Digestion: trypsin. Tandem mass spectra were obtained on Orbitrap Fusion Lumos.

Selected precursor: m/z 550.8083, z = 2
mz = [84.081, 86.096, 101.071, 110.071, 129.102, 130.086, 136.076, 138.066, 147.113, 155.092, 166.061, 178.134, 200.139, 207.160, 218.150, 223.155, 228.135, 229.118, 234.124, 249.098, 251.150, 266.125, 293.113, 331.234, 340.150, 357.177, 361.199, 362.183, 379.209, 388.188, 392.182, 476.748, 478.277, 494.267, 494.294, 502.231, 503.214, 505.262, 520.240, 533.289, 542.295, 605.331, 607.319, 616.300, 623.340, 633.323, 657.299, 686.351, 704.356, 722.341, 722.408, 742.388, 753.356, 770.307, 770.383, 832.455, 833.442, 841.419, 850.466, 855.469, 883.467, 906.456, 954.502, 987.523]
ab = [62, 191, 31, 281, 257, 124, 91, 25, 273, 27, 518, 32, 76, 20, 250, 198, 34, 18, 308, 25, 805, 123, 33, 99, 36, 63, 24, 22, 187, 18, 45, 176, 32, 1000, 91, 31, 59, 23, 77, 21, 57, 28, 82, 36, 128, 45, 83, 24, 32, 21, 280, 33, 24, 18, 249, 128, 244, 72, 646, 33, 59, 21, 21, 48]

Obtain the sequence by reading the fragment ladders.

A precursor at m/z 550.8083 with charge 2+ means a neutral mass of 1099.602 Da.

Start at 19.018 (water plus a proton) and follow the y series from the C-terminus:
y1 147.113: +128.095 = K
y2 218.150: +71.037 = A
y3 331.234: +113.084 = L/I
y4 494.294: +163.060 = Y
y5 623.340: +129.046 = E
y6 722.408: +99.068 = V
y7 850.466: +128.058 = Q
y8 987.523: +137.057 = H
From: last y ion; to: whole peptide (MH+); difference: 113.09 = L/I

b ions read from the N-terminal end; the starting point is a proton (1.007):
b2 251.150: +250.143 = perhaps H + L/I (order unknown)
b3 379.209: +128.059 = Q
b4 478.277: +99.068 = V
b5 607.319: +129.042 = E
b6 770.383: +163.064 = Y
b7 883.467: +113.084 = L/I
b8 954.502: +71.035 = A
The whole peptide (MH+ - H2O) lies 128.10 above the last b ion, matching K

Spectrum assigned to IHQVEYLAK (calc. 1099.603 Da). The ladders do not distinguish L from I.

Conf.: confident
Labelled peaks: 147.113 (y1), 218.150 (y2), 331.234 (y3), 494.294 (y4), 623.340 (y5), 722.408 (y6), 850.466 (y7), 987.523 (y8), 494.267 (y8 2+), 251.150 (b2), 379.209 (b3), 478.277 (b4), 607.319 (b5), 770.383 (b6), 883.467 (b7), 954.502 (b8), 129.102 (y1-H2O), 130.086 (y1-NH3), 200.139 (y2-H2O), 605.331 (y5-H2O), 832.455 (y7-H2O), 833.442 (y7-NH3), 361.199 (b3-H2O), 362.183 (b3-NH3), 753.356 (b6-NH3), 223.155 (a2), 742.388 (a6), 855.469 (a7), 542.295 (precursor-NH3 2+), 228.135 (QV internal), 229.118 (VE internal), 266.125 (HQ internal), 293.113 (EY internal), 357.177 (QVE internal), 392.182 (VEY internal), 505.262 (VEYL internal), 520.240 (QVEY internal), 84.081 (Imm-K-NH3), 86.096 (Imm-L/I), 101.071 (Imm-Q), 110.071 (Imm-H), 136.076 (Imm-Y)